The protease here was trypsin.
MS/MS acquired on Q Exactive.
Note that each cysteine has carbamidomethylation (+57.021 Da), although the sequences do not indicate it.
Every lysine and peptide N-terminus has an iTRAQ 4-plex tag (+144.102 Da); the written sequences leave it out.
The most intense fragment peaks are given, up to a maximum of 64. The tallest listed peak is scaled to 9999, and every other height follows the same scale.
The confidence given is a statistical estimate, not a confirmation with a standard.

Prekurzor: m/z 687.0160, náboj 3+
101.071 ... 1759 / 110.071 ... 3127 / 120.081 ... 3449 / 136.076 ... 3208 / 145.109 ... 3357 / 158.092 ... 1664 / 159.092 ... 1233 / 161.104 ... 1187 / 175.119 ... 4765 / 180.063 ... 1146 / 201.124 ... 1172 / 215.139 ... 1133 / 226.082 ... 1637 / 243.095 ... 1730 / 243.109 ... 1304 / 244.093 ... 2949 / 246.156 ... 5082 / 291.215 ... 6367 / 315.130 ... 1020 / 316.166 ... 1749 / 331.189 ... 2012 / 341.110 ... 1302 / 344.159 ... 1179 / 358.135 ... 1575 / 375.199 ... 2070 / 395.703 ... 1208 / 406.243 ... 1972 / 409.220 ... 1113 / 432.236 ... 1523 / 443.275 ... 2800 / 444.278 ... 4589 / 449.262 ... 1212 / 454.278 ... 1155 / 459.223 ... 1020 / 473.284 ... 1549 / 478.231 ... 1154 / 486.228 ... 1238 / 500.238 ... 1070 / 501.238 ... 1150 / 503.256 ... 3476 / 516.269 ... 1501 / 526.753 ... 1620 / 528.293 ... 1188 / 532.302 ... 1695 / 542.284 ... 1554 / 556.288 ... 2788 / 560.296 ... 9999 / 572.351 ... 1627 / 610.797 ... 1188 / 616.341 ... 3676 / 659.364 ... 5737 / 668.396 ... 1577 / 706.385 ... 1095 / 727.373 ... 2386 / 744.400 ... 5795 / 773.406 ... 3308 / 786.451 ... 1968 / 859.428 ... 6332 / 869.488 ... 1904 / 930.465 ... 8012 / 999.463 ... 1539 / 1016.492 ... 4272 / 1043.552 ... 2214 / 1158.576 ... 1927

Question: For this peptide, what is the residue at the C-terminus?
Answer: Arginine, i.e. R.

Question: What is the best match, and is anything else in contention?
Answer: WTQVNQDLADQLQEAR
Probability: 99%

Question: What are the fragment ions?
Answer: immonium Q at 101.071, cleaved tag at 145.109, y1-NH3 at 158.092, immonium W at 159.092, y1 at 175.119, internal-NQ at 243.109, internal-QD at 244.093, y2 at 246.156, internal-ADQ at 315.130, b1 at 331.189, internal-NQD at 358.135, y3 at 375.199, b2 at 432.236, y4-NH3 at 486.228, y4 at 503.256, a3 at 532.302, b3-H2O at 542.284, b3 at 560.296, y5 at 616.341, b4 at 659.364, y6-NH3 at 727.373, y6 at 744.400, b5 at 773.406, y7 at 859.428, y8 at 930.465, b7-NH3 at 999.463, b7 at 1016.492, y9 at 1043.552, y10 at 1158.576

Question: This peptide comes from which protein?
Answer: Nesprin-2 (Syne2, Q6ZWQ0), residues 5352 to 5367.

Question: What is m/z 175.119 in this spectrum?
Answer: m/z 175.119 corresponds to y1, i.e. the last residue (R), charge 1+.